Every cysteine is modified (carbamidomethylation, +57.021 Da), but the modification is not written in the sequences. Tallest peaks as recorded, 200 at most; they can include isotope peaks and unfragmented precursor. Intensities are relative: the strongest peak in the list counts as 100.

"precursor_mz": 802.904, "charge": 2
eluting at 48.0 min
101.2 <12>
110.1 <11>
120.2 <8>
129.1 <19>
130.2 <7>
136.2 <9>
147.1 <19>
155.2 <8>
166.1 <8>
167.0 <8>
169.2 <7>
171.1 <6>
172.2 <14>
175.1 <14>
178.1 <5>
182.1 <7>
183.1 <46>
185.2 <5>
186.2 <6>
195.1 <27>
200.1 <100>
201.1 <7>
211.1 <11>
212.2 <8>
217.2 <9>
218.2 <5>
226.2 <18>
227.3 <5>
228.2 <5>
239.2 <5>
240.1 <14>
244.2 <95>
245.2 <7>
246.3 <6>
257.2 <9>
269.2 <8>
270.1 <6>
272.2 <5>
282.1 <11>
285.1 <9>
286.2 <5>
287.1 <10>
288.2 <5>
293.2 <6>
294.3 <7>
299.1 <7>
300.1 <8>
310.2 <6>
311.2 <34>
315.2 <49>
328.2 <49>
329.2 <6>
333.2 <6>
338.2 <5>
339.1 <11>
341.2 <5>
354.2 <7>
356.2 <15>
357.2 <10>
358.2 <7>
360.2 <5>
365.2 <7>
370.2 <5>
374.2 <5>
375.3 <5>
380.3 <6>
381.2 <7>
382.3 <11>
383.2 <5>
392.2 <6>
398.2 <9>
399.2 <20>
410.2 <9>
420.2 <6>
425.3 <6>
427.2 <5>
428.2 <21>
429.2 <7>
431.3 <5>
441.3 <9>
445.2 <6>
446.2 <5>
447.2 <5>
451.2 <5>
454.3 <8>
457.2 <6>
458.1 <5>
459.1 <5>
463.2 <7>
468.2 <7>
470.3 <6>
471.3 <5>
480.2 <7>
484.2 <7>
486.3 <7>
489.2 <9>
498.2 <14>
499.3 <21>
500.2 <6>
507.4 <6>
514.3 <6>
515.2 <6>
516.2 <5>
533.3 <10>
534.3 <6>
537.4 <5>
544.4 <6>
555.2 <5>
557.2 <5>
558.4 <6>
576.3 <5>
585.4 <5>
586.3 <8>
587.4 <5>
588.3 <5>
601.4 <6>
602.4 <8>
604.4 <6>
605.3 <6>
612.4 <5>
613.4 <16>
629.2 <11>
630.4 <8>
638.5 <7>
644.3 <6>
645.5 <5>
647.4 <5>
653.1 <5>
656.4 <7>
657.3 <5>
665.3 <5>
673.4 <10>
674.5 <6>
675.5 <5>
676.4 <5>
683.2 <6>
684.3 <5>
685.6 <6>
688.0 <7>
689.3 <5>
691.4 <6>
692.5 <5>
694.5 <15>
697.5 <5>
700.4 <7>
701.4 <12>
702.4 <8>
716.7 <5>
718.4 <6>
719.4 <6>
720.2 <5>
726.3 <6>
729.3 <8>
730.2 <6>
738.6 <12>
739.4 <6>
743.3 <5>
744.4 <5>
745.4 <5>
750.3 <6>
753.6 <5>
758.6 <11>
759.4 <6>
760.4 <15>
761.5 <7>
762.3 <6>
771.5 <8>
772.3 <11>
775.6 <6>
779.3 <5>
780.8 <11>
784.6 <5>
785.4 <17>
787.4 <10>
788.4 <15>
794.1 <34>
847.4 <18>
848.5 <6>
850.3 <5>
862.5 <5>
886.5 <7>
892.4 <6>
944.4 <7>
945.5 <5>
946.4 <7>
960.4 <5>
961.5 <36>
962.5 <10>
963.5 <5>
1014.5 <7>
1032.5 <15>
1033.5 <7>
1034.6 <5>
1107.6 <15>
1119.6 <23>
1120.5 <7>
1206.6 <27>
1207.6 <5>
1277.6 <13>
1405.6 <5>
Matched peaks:
147.1 y1 +K
244.2 y2 +P
315.2 y3 +A
428.2 y4 +L
499.3 y5 +A
613.4 y6 +N
760.4 y7 +F
847.4 y8 +S
961.5 y9 +N
1032.5 y10 +A
1119.6 y11 +S
1206.6 y12 +S
1277.6 y13 +A
200.1 b2 +AQ
328.2 b3 +Q
399.2 b4 +A
486.3 b5 +S
644.3 b7 +SA
129.1 y1-H2O
226.2 y2-H2O
410.2 y4-H2O
182.1 b2-H2O
183.1 b2-NH3
310.2 b3-H2O
311.2 b3-NH3
381.2 b4-H2O
468.2 b5-H2O
555.2 b6-H2O
172.2 a2
300.1 a3
794.1 precursor-H2O^2+
429.2 y4 13C
500.2 y5 13C
761.5 y7 13C
848.5 y8 13C
962.5 y9 13C
1033.5 y10 13C
1120.5 y11 13C
1207.6 y12 13C
Plausible peptides:
1. AQQASSANSFNALAPK 99%
Mods: none | Formula: C68H109N21O24 | Calculated monoisotopic mass: 1603.7954 Da | Share of listed intensity explained: 41% | Bonds covered: 14 of 15 | Protein's organism: Salmonella phage | Residues whose order the peaks leave open: A1-Q2

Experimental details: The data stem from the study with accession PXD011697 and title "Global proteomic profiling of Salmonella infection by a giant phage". Organism: Salmonella phage SPN3US. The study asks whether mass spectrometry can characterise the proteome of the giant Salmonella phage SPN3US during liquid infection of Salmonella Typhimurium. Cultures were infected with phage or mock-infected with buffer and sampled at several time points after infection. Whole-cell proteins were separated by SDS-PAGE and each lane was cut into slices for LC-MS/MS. Sample details: material: cells; medium: M9CA medium with glucose. Proteolytic enzyme: trypsin. Analysis was carried out on Orbitrap Fusion Lumos. Fragments were measured at unit resolution, so match them within 0.5 m/z.